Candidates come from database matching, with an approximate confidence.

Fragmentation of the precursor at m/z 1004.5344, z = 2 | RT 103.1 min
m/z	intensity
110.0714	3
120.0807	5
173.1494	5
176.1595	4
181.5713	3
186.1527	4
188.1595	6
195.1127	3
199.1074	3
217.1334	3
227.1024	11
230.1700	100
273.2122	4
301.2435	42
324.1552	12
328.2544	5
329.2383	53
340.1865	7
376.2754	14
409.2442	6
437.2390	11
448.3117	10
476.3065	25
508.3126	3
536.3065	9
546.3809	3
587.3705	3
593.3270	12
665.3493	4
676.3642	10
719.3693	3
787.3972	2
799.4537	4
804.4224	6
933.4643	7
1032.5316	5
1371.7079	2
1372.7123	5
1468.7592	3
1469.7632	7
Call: [+229.1629]-VFPPEIVEQM[+15.9949]GC[+57.0215]K[+229.1629] (prob. 0.99)
Mods: a TMT 6/10/11-plex tag on the N-terminus, oxidation on M10, carbamidomethylation on C12 and a TMT 6/10/11-plex tag on K13; Elemental formula: C84[13C]8H148N18[15N]2O25S2; Theoretical neutral mass: 2007.0575 Da; Cleavages seen: 6 of 12; Protein: Vesicle-fusing ATPase (Nsf, P46460); Observed mass: 2007.054 Da
Interpreted peaks:
376.28: y1+
536.31: y2+
593.33: y3+
329.24: b1+
476.31: b2+
799.45: b5+
676.36: y4-CH4SO+
804.42: y5-CH4SO+
933.46: y6-CH4SO+
1032.53: y7-CH4SO+
1371.71: y10-CH4SO+
1468.76: y11-CH4SO+
301.24: a1+
448.31: a2+
195.11: int(PP)
199.11: int(PE-CO)
227.10: int(PE)
324.16: int(PPE)
340.19: int(PEI)
437.24: int(PPEI)
665.35: int(PPEIVE)
120.08: immonium F
230.17: tag ion

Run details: Species of origin: Mus musculus. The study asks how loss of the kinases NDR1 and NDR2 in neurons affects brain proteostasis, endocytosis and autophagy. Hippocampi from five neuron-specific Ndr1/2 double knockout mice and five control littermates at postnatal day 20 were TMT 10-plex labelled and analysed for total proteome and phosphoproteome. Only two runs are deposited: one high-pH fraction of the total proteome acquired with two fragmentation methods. Hippocampus lysis, trypsin digestion, TMT 10-plex labelling, pooling, C18 cleanup, sequential TiO2/Fe-NTA phosphoenrichment (flow-through for total proteome), high-pH reversed-phase fractionation; DDA on Orbitrap Eclipse with HCD MS2 or SPS MS3. The peptides come from proteins digested with trypsin. Instrument: Orbitrap Eclipse, HCD.